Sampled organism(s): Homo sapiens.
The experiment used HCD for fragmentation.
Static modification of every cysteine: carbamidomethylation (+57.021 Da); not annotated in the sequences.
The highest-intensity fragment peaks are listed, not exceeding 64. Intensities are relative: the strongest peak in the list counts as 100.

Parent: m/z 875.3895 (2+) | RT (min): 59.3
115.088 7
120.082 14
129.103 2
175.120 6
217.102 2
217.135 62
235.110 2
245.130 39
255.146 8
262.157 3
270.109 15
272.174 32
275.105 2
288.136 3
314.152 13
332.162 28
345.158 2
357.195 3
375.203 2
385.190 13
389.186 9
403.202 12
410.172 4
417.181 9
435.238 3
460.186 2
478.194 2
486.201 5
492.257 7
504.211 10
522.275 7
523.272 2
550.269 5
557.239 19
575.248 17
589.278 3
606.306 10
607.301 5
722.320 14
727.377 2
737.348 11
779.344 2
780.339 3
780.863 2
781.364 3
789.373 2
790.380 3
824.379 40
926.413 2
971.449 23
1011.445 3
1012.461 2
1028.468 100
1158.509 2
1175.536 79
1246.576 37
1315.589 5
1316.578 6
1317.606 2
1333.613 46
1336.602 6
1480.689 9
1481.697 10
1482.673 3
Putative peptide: GDPFSAFGFSMNGYPR
P(correct): 99%
PTMs: none
Mass error: +1.6 ppm
Matched intensity: 90%
Source protein: DnaJ homolog subfamily B member 4 (DNAJB4, Q9UDY4)
Position in protein: 129-144
Taxon: Homo sapiens
Labelled peaks: 175.120 (y1), 272.174 (y2), 435.238 (y3), 492.257 (y4), 606.306 (y5), 737.348 (y6), 824.379 (y7), 971.449 (y8), 1028.468 (y9), 1175.536 (y10), 1246.576 (y11), 1333.613 (y12), 1480.689 (y13), 789.373 (y14(2+)), 270.109 (b3), 417.181 (b4), 504.211 (b5), 575.248 (b6), 722.320 (b7), 779.344 (b8), 926.413 (b9), 255.146 (y2-NH3), 589.278 (y5-NH3), 1011.445 (y9-NH3), 1158.509 (y10-NH3), 1315.589 (y12-H2O), 1316.578 (y12-NH3), 780.863 (y14-NH3(2+)), 486.201 (b5-H2O), 557.239 (b6-H2O), 389.186 (a4), 217.135 (internal PF-CO), 235.110 (internal FS), 245.130 (internal PF), 314.152 (internal PFS-H2O), 332.162 (internal PFS), 403.202 (internal PFSA), 550.269 (internal PFSAF), 120.082 (imm(F)), 781.364 (y14-NH3(2+) iso1), 1481.697 (y13 iso1)